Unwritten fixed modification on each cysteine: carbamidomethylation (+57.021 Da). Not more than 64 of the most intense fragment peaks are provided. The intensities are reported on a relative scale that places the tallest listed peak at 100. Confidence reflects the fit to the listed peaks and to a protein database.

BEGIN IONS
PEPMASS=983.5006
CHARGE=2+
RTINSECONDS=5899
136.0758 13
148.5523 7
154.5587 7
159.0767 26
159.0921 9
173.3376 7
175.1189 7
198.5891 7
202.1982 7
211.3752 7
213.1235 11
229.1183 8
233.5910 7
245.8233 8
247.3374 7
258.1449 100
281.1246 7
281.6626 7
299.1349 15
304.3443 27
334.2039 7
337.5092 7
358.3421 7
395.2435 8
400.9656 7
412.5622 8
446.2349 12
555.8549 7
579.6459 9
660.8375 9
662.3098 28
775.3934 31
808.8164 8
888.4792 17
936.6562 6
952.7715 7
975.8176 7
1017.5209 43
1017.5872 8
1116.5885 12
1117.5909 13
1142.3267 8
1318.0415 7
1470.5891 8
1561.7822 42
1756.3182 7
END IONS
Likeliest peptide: TGVFPSNFVEIITDNNAK (confidence 99%)
Modifications: none | Formula: C88H136N22O29 | Calculated mass: 1964.9844 Da | Intensity explained: 57% | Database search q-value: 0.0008
Interpreted peaks:
446.2349: y_4
662.3098: y_6
775.3934: y_7
888.4792: y_8
1017.5209: y_9
1116.5885: y_10
1561.7822: y_14
159.0767: b_2
258.1449: b_3
229.1183: int(VE)
281.1246: int(PSN-H2O)
299.1349: int(PSN)
1117.5909: y_10 isotope

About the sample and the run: Cleavage enzyme: trypsin. What were the spectra measured on? Q Exactive.